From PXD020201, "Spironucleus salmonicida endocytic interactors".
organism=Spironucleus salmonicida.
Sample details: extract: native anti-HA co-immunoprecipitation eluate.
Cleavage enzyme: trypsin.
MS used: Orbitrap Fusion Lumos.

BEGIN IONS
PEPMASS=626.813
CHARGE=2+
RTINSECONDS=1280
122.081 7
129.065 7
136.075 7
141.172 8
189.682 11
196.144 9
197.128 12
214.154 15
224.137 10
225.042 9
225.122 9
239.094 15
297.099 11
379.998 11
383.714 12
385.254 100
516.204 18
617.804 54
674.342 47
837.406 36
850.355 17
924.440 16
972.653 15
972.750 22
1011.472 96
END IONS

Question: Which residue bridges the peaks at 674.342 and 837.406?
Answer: The peaks are 163.064 apart, matching tyrosine (Y) with residue mass 163.063.

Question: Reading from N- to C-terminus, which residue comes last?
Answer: R (arginine).

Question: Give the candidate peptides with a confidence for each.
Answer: QLSSYSSDPLR
ID confidence: 99%

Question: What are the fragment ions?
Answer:
385.254 → y3
674.342 → y6
837.406 → y7
924.440 → y8
1011.472 → y9
224.137 → b2-H2O
225.122 → b2-NH3
850.355 → b8-H2O
214.154 → a2
617.804 → parent-H2O(2+)
136.075 → imm. Y

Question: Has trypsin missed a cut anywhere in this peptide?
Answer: The peptide contains none.

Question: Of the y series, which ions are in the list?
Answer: y3, y6, y7, y8 and y9.